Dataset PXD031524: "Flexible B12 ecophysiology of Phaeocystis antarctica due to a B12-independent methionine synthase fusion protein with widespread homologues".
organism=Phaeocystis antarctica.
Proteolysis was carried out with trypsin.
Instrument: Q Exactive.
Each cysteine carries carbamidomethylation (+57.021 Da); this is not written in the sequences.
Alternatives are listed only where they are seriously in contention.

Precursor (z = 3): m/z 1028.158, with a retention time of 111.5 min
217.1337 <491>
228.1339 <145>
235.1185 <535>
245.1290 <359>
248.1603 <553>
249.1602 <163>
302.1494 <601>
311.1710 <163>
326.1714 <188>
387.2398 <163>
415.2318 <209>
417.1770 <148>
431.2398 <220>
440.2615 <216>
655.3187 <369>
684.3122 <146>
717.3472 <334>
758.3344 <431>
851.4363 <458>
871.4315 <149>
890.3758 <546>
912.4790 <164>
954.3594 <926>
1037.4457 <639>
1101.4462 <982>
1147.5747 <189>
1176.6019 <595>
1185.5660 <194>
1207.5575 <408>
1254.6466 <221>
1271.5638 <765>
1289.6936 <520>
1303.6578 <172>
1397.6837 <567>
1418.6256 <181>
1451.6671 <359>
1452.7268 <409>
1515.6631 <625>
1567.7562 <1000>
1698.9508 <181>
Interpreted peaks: 248.1603: y2 +TK | 954.3594: y8 | 1101.4462: y9 +F | 1271.5638: y11 +GL | 1418.6256: y12 +F | 1515.6631: y13 +P | 758.3344: y13 2+ | 655.3187: b6 | 851.4363: b8 +PV | 1176.6019: b11 +PLD | 1289.6936: b12 +L | 1452.7268: b13 +Y | 1567.7562: b14 +D | 890.3758: y8-CH4SO | 1037.4457: y9-CH4SO | 1451.6671: y26-NH3 2+ | 217.1337: internal PF-CO | 235.1185: internal PH | 245.1290: internal PF | 302.1494: internal PFG | 326.1714: internal PLD | 415.2318: internal PFGL | 417.1770: internal DPFG | 431.2398: internal VPHP | 717.3472: internal PLDLYD
Ranking: {"YTGVPHPVPLDLYDPFGLFGEM[Oxidation]DEETK": "90%"}
Modified residues: oxidation on M22 | Formula: C142H204N30O45S | Calculated monoisotopic mass: 3081.4318 Da | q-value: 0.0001 | Species: Phaeocystis antarctica